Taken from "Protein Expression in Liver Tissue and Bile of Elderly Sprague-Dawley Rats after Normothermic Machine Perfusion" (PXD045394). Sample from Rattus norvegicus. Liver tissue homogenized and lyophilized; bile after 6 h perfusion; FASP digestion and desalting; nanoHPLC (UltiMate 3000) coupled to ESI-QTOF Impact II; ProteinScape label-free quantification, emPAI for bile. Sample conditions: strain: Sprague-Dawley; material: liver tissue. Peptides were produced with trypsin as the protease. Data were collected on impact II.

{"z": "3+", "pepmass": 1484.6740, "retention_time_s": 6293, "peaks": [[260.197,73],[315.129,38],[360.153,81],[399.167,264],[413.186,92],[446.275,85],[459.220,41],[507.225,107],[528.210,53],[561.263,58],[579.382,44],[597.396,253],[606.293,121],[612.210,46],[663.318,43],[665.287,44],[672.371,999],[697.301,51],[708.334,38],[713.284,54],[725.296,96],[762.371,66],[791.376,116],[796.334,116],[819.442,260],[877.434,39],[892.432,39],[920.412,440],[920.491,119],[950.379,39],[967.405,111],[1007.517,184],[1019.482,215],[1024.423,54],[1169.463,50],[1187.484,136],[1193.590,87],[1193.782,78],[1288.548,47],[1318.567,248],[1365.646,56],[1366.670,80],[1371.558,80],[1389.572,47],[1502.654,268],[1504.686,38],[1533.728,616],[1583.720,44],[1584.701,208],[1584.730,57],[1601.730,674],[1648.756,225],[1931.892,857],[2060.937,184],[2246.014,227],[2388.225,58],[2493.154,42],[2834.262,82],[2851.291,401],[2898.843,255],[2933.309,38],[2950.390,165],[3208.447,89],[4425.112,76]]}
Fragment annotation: 260.20 y2 +LK; 446.28 y3 +W; 672.37 y5 +PE; 819.44 y6 +F; 920.49 y7 +T; 1007.52 y8 +S; 1193.59 y9 +W; 1365.65 y11 +GD; 1533.73 y13 +PA; 1648.76 y14 +D; 1931.89 y16 +PW; 2060.94 y17 +E; 2246.01 y19 +GQ; 2851.29 y24; 2950.39 y25 +V; 612.21 b5; 725.30 b6 +I; 796.33 b7 +A; 967.41 b9 +GN; 1024.42 b10 +G; 1187.48 b11 +Y; 1288.55 b12 +T; 1389.57 b13 +T; 1502.65 b14 +I; 1601.73 b15 +V; 2834.26 y24-NH3; 2933.31 y25-NH3; 950.38 b9-NH3; 1169.46 b11-H2O; 1371.56 b13-H2O; 1583.72 b15-H2O; 1584.70 b15-NH3; 697.30 a6; 315.13 internal GQE; 360.15 internal PDF; 399.17 internal PWD; 459.22 internal VPDF; 507.23 internal PDFF; 528.21 internal EPWD; 606.29 internal PDFFV; 1584.73 b15-H2O 13C
Peptide: YMADMIAGNGYTTIVPDFFVGQEPWDPAGDWSTFPEWLK
ID confidence: 99%
Formula: C209H287N45O60S2; Calculated mass: 4451.0231 Da; Precursor mass error: -5.2 ppm; Bonds covered: 23 of 38; Species: Rattus norvegicus; Neutral mass: 4451.000 Da